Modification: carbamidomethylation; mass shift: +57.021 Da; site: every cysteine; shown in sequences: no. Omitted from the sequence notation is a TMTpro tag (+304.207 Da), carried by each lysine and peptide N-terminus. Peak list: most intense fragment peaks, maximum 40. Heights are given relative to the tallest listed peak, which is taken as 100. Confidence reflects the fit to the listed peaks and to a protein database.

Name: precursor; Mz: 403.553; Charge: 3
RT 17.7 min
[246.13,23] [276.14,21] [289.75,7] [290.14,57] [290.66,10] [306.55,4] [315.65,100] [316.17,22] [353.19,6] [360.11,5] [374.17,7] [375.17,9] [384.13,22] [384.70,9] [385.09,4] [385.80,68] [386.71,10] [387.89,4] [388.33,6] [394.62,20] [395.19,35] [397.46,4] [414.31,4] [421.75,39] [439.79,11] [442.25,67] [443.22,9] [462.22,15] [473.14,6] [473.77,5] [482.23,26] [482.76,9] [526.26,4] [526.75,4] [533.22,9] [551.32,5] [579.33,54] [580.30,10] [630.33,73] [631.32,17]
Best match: HHPASEAR 0.99
Theoretical neutral mass: 1207.6383 Da | Explained intensity: 62% | Backbone bonds with an ion: 6 of 7 | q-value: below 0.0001 | Protein match: GTP cyclohydrolase 1 type 2 homolog (KY5_2360c, A0A291Q753) | Protein positions: 211-218 | Protein's organism: Streptomyces formicae | Residues the ladder does not order: A7-R8
Interpreted peaks: [(246.13, "y2 +AR"), (375.17, "y3 +E"), (462.22, "y4 +S"), (533.22, "y5 +A"), (630.33, "y6 +P"), (315.65, "y6++"), (384.13, "y7++ +H"), (442.25, "b1 +H"), (579.33, "b2 +H"), (290.14, "b2++"), (374.17, "b4++ +PA"), (482.23, "b6++ +SE"), (414.31, "a1"), (551.32, "a2"), (443.22, "b1 isotope"), (580.30, "b2 isotope"), (631.32, "y6 isotope")]

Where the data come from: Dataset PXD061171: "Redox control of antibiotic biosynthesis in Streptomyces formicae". Sample origin: Streptomyces formicae. The sample: material: whole-cell biomass; medium: SFM agar; time: 5 days growth. Cleaved with trypsin. These are CID spectra acquired on Orbitrap Eclipse. Fragment masses are of low resolution, good to about 0.5 m/z.